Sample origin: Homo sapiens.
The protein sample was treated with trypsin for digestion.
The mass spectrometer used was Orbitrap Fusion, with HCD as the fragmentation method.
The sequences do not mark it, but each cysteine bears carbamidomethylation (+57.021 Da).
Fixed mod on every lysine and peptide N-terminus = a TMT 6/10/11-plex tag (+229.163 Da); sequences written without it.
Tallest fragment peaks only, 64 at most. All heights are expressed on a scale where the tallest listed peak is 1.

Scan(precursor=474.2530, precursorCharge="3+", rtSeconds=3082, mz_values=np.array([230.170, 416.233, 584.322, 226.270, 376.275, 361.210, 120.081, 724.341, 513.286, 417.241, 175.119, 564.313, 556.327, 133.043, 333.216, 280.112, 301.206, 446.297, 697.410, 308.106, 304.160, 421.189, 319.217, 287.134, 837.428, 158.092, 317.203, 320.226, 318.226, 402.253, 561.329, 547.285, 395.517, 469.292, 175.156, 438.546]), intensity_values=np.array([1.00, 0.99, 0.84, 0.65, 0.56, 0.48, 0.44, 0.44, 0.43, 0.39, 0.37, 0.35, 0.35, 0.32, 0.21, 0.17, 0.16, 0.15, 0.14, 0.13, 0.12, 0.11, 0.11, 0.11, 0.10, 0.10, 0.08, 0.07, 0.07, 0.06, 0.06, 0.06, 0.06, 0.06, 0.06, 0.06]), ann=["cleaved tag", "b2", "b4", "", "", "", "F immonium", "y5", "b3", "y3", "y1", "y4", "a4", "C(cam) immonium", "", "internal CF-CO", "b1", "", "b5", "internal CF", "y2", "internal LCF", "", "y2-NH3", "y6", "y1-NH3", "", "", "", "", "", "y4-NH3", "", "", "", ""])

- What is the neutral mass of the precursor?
  Taking the proton mass 1.00728 off the m/z and then multiplying by 3 gives 1419.737 Da.

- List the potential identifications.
  ADPALCFLER, very high